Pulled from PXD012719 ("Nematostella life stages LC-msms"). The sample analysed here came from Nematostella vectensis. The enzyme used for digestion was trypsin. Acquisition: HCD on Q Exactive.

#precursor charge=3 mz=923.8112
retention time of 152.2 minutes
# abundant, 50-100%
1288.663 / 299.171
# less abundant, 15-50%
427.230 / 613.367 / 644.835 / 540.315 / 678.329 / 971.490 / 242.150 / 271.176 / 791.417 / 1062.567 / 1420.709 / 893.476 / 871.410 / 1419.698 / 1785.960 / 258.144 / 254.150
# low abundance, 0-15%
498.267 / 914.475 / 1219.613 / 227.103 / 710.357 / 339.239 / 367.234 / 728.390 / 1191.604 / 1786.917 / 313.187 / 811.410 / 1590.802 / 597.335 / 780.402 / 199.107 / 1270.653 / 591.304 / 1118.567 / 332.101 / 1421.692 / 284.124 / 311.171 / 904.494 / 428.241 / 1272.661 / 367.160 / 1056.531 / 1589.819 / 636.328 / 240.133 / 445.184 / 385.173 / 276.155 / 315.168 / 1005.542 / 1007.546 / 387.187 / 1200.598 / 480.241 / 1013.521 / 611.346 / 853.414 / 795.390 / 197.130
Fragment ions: y2 276.155, y5 591.304, y6 678.329, y7 791.417, y8 904.494, y9 1005.542, y10 1062.567, y11 1191.604, y12 1288.663, y12++ 644.835, y13 1419.698, y13++ 710.357, y15 1589.819, y17++ 893.476, b3 299.171, b4 427.230, b5 540.315, b6 597.335, b8 871.410, y2-H2O 258.144, y3-H2O 387.187, y12-H2O 1270.653, y12-NH3++ 636.328, b12-H2O 1219.613, a3 271.176, int(PV) 197.130, int(PE-CO) 199.107, int(PE) 227.103, int(LQ) 242.150, int(PVG) 254.150, int(PEG) 284.124, int(ALQ) 313.187, int(GNC(cam)) 332.101, int(LPVG) 367.234, int(PEGT) 385.173, int(IGNC(cam)) 445.184, y13 iso1 1420.709
Putative IDs:
1. (carb)-AALQIGNC(cam)LPVGIMPEGTIISSVEEK (0.90)
Formula: C119H201N31O40S2 | Precursor error: +1.1 ppm | Explained intensity: 73% | Cleavages seen: 17 of 25 | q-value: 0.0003 | Protein match: Large ribosomal subunit protein uL2 (NEMVEDRAFT_v1g234970, A7S5T9) | Observed mass: 2768.412 Da